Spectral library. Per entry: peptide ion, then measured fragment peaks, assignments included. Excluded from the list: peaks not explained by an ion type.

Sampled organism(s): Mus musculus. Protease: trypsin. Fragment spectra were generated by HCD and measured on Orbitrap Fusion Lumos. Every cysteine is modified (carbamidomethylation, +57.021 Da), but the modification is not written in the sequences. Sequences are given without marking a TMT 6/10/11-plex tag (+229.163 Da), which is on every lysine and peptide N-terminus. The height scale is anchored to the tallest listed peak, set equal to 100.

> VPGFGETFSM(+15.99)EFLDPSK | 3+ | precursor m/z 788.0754
[120.081,19] = Imm-F;[230.170,19] = intact tag;[231.098,3] = internal ET;[235.075,6] = internal SM(+15.99);[277.085,5] = internal M(+15.99)E;[280.684,3] = y3^2;[300.119,3] = internal DPS;[301.244,10] = a1
[329.239,26] = b1;[364.117,6] = internal SM(+15.99)E;[376.276,15] = y1;[463.308,14] = y2;[483.313,5] = b3;[488.214,4] = internal PGFGE;[542.350,3] = y3-18;[560.361,100] = y3
[602.386,3] = a4;[630.381,12] = b4;[675.387,20] = y4;[687.403,7] = b5;[816.445,22] = b6;[889.497,3] = a7;[899.482,10] = b7-18;[917.493,17] = b7
[935.539,4] = y6;[1036.565,4] = a8;[1046.554,4] = b8-18;[1064.564,11] = b8;[1133.583,5] = b9-18;[1134.585,5] = b9-18 iso1;[1151.592,6] = b9
Confidence: 0.99